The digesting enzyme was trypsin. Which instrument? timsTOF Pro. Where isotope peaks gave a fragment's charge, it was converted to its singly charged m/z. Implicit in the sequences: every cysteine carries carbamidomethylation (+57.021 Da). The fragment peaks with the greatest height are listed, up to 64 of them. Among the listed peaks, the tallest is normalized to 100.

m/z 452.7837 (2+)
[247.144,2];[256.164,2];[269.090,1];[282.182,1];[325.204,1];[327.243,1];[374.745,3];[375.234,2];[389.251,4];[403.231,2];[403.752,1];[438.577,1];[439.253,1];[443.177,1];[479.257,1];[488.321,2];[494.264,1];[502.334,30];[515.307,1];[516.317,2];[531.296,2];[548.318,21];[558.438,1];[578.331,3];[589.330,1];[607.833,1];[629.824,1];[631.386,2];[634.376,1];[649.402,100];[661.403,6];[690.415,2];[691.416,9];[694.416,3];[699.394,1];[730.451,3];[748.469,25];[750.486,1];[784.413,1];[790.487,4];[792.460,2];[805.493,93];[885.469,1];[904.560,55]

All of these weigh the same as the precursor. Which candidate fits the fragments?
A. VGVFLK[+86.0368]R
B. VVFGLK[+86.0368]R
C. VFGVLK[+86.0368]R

Candidate A, VGVFLK[+86.0368]R. The b and y ions that match come to 11 for A, 6 for B and 7 for C.

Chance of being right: 90%
Matched peaks: [(389.251, "y2"), (502.334, "y3"), (649.402, "y4"), (325.204, "y4^2+"), (748.469, "y5"), (374.745, "y5^2+"), (805.493, "y6"), (256.164, "b3"), (403.231, "b4"), (516.317, "b5"), (730.451, "b6"), (488.321, "a5"), (904.560, "precursor"), (247.144, "internal VF")]